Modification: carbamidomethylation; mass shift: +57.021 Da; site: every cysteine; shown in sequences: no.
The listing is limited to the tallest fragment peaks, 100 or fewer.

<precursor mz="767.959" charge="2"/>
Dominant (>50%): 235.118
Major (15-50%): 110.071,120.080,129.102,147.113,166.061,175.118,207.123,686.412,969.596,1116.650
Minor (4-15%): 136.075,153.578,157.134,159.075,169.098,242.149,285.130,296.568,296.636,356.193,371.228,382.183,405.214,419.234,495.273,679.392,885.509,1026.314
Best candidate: LAPHFIAVANIQLK, 0.90
Mods: none; Formula: C73H119N19O17; Backbone bonds with an ion: 5 of 13; Source protein: Glycine--tRNA ligase beta subunit (glyS, A0A0K2GG37); Location: 328-341; Protein's organism: Nitrospira moscoviensis; Neutral mass: 1533.903 Da; Stretches of unproven order: L1-H4, A7-V8, A9-L13
Explained peaks: {"110.071": "immonium H", "120.080": "immonium F", "129.102": "y1-H2O", "147.113": "y1", "157.134": "a2", "242.149": "int AVA", "371.228": "y3-NH3", "382.183": "int PHF", "419.234": "b4", "679.392": "b6", "686.412": "y6", "969.596": "y9", "1116.650": "y10"}

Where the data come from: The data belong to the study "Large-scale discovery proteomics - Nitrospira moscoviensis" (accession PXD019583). Organism of origin: Nitrospira moscoviensis. The sample: run type: fraction series; strain: M-1; genome: NZ_CP011801.1; material: cells; medium: NOB mineral salts medium with nitrite; setting: membrane bioreactor, steady state; extract: soluble protein fraction, high pH reversed-phase fractionated; fraction: high pH fraction 8. Proteolysis: trypsin. Instrument | Q Exactive.